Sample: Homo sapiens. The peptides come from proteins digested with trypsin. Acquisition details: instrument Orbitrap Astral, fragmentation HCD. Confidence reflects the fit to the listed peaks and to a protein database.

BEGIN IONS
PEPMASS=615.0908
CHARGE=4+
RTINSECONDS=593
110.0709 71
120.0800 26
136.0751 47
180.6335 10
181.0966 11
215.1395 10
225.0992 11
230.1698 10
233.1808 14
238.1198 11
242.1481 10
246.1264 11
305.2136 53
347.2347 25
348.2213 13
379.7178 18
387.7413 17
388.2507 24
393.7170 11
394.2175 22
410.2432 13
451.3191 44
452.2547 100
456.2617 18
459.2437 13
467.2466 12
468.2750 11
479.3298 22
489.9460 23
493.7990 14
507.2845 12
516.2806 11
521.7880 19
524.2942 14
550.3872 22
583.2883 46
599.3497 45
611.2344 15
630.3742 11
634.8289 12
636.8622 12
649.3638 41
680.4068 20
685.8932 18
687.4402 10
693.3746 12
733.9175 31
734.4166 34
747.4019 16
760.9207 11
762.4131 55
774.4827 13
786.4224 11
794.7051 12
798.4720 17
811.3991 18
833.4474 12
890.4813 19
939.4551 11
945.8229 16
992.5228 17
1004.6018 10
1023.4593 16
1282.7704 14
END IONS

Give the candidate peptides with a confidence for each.
[TMTpro]-FFYAGTPPAGLAADSHVK[TMTpro]
Match confidence: 0.99

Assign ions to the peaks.
- y1, 451.3191
- y2, 550.3872
- y3, 687.4402
- y4, 774.4827
- y4 2+, 387.7413
- y10 2+, 636.8622
- y12 2+, 733.9175
- b2, 599.3497
- b3, 762.4131
- b4, 833.4474
- b5, 890.4813
- y7-H2O 2+, 507.2845
- a3, 734.4166
- int AGL, 242.1481
- immonium H, 110.0709
- immonium F, 120.0800
- immonium Y, 136.0751
- intact tag, 305.2136

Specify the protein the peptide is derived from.
Endonuclease domain-containing 1 protein (ENDOD1, O94919), residues 37 to 54.

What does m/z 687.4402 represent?
The signal at m/z 687.4402 corresponds to y3, namely the last 3 residues (HVK), charge 1+.

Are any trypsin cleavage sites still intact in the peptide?
Zero missed sites.